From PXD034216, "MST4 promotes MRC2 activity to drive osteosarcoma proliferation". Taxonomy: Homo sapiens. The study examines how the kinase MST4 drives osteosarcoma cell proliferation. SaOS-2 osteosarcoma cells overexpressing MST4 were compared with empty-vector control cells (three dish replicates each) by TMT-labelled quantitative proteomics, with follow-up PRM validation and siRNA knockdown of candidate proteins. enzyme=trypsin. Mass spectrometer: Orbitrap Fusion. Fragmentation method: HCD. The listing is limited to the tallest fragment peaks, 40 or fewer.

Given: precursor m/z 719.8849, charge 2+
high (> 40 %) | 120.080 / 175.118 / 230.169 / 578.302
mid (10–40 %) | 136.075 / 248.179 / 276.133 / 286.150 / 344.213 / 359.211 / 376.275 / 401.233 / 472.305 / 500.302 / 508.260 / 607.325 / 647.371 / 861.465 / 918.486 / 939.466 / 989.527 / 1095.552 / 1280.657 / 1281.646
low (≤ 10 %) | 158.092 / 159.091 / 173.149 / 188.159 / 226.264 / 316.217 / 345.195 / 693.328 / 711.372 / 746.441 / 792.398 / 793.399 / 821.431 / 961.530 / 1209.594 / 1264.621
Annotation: 230.169: intact tag, 578.302: y5, 120.080: F immonium, 175.118: y1, 500.302: b3, 647.371: b4, 861.465: b6, 472.305: a3, 401.233: b2, 989.527: b8, 344.213: b1, 918.486: b7, 286.150: y2-NH3, 276.133: internal FQ, 1095.552: y10, 939.466: y8, 746.441: b5, 158.092: y1-NH3, 711.372: p-NH3++, 961.530: a8, 316.217: a1, 792.398: y7, 693.328: y6
Top candidate: [TMT6plex]-NGVFVDGAFQR
Est. probability: 99%
Other contenders: none found
Error: -1.0 ppm
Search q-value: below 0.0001
Protein: Forkhead box protein K1 (FOXK1, P85037)
Protein's organism: Homo sapiens
Measured neutral mass: 1437.755 Da